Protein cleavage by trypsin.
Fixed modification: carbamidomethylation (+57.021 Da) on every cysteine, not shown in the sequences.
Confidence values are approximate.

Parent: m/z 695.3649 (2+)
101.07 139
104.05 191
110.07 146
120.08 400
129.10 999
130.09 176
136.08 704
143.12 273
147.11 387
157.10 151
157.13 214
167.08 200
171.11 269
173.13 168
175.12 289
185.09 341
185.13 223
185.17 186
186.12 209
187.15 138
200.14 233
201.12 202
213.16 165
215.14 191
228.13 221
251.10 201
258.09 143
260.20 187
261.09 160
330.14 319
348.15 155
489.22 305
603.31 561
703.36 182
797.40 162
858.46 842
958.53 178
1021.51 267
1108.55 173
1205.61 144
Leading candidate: IAPSYPSVEELGK (0.90)
Modifications: none; Formula: C63H100N14O21; Theoretical neutral mass: 1388.7187 Da; Mass error: -2.5 ppm; Backbone bonds with an ion: 4 of 12; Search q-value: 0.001; Residues the ladder does not order: I1-A2, S4-Y5, P6-G12
Interpreted peaks:
147.11 → y1
858.46 → y8
1108.55 → y10
1205.61 → y11
603.31 → y11 2+
185.13 → b2
129.10 → y1-H2O
130.09 → y1-NH3
186.12 → y2-H2O
157.13 → a2
330.14 → internal-PSY-H2O
348.15 → internal-PSY
136.08 → imm Y